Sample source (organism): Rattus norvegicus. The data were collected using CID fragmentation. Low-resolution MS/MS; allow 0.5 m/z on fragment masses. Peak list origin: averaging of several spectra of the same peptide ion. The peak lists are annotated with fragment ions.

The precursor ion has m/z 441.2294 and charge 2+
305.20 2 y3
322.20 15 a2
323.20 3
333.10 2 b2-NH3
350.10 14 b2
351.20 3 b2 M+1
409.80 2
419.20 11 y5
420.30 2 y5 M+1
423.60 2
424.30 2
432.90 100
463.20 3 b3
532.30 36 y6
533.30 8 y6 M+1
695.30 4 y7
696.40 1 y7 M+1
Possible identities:
  WYLGGSAK	secure, 99%
Modified residues: none
Chemical formula: C42H60N10O11
Share of listed intensity explained: 48%
Bond coverage: 4 of 7